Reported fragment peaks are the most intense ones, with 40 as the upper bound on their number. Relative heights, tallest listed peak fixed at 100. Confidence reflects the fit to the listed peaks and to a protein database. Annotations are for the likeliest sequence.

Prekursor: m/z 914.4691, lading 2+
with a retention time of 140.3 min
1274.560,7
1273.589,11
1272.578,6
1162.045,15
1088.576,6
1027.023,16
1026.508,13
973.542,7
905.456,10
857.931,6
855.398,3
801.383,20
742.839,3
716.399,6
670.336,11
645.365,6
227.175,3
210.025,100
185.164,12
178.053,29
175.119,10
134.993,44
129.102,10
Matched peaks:
* 175.119 = y1
* 645.365 = y6
* 716.399 = y7
* 973.542 = y10
* 1088.576 = y11
* 670.336 = y14 2+
* 801.383 = y16 2+
* 857.931 = y17 2+
* 227.175 = b2
* 855.398 = b8
* 905.456 = parent-H2O 2+
Candidate: ILFDGGHDSGLAGQITAR - fairly confident
Calculated mass: 1826.9275 Da
Precursor mass error: -2.1 ppm
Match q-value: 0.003
Species: Pseudomonas putida
Measured neutral mass: 1826.924 Da
Residues whose order the peaks leave open: F3-D4, G5-H7, S9-L11, G13-A17

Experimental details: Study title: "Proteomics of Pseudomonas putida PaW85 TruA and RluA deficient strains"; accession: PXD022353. This sample is of Pseudomonas putida KT2440 origin. Sample details: strain: PaW85 (KT2440 isogenic); material: whole cells; genotype: wild type; medium: M9 glucose + casamino acids; time: mid-log phase. The digesting enzyme was trypsin. Tandem mass spectra were obtained on LTQ Orbitrap XL.